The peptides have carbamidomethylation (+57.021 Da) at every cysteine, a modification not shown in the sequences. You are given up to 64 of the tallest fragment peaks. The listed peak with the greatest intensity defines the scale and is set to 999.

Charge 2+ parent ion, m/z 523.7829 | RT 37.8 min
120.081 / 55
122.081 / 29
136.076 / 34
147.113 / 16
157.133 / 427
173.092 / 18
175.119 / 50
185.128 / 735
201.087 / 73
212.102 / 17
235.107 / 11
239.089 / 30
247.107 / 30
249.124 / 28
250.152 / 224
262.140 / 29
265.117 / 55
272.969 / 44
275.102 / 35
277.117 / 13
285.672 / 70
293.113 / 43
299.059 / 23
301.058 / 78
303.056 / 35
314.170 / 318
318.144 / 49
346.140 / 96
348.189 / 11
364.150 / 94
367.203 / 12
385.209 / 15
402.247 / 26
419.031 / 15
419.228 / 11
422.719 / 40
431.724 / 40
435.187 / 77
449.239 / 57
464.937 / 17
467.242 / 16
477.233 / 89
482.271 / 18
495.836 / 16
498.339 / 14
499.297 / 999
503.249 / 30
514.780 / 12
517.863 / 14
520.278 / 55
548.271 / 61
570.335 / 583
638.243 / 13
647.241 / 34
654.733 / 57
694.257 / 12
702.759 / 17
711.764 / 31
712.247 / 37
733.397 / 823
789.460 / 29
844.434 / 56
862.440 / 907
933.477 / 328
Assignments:
- imm Y, 136.076
- a2, 157.133
- int. AE-CO, 173.092
- y1, 175.119
- b2, 185.128
- int. AE, 201.087
- int. PN, 212.102
- int. YA, 235.107
- y4^2, 250.152
- int. EY-CO, 265.117
- int. EY-H2O, 275.102
- y5^2, 285.672
- int. EY, 293.113
- b3, 314.170
- int. AEY-H2O, 346.140
- int. AEY, 364.150
- y6^2, 367.203
- y3, 402.247
- y7-H2O^2, 422.719
- y7^2, 431.724
- int. AEYA, 435.187
- a4, 449.239
- y8^2, 467.242
- b4, 477.233
- y4-NH3, 482.271
- y4, 499.297
- prec-H2O^2, 514.780
- a5, 520.278
- b5, 548.271
- y5, 570.335
- y6, 733.397
- y7-H2O, 844.434
- y7, 862.440
- y8, 933.477
Candidates, best first:
  LAEYAPNLR (very high)
Mods: none; Formula: C47H75N13O14; Monoisotopic mass: 1045.5556 Da; Residues the ladder does not order: N7-L8

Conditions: The sample is from Homo sapiens. Tandem mass spectra were obtained by HCD.